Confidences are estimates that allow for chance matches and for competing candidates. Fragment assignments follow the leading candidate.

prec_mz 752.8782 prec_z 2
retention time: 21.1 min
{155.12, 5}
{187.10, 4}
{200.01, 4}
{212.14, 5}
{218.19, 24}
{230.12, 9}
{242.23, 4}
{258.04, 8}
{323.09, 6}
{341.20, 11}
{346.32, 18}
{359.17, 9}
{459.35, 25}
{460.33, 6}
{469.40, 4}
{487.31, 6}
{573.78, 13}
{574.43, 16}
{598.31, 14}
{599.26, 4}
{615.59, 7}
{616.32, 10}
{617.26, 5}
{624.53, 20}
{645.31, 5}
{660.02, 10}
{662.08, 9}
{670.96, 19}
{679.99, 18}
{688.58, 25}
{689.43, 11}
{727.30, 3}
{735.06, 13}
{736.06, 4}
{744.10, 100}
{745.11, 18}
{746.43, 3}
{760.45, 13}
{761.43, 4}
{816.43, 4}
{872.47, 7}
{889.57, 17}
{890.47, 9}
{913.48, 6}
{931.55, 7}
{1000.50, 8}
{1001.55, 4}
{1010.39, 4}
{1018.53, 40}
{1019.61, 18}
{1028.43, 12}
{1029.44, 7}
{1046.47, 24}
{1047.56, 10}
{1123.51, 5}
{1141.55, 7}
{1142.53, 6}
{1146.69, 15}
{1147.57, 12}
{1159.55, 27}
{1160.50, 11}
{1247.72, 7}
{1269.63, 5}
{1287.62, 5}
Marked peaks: 218.19 -> y2; 346.32 -> y3; 459.35 -> y4; 574.43 -> y5; 689.43 -> y6; 760.45 -> y7; 889.57 -> y8; 1018.53 -> y9; 1146.69 -> y10; 573.78 -> y10(2+); 1247.72 -> y11; 624.53 -> y11(2+); 660.02 -> y12(2+); 688.58 -> y13(2+); 187.10 -> b2; 258.04 -> b3; 359.17 -> b4; 487.31 -> b5; 616.32 -> b6; 816.43 -> b8; 931.55 -> b9; 1046.47 -> b10; 1159.55 -> b11; 1287.62 -> b12; 872.47 -> y8-NH3; 1000.50 -> y9-H2O; 341.20 -> b4-H2O; 469.40 -> b5-H2O; 598.31 -> b6-H2O; 727.30 -> b7-H2O; 913.48 -> b9-H2O; 1028.43 -> b10-H2O; 1141.55 -> b11-H2O; 1269.63 -> b12-H2O; 230.12 -> a3; 744.10 -> prec-H2O(2+); 460.33 -> y4 13C; 617.26 -> b6 13C; 761.43 -> y7 13C; 890.47 -> y8 13C; 1019.61 -> y9 13C; 1047.56 -> b10 13C; 1147.57 -> y10 13C; 1160.50 -> b11 13C
Possible peptides: {"EGATKEEADDIKAK": "high, 99%"}
Matched intensity: 81%
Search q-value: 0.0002
Observed mass: 1503.742 Da

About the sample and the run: Recorded for this sample: organism: enrichment culture (Acetobacterium wieringae and Comamonas sp.); material: cells; medium: H2/bicarbonate minimal medium; treatment: no isoprene; time: 10 days. The sample was digested using trypsin. Which instrument and fragmentation? Orbitrap Fusion Lumos and HCD. Expect fragment mass errors of up to 0.5 m/z.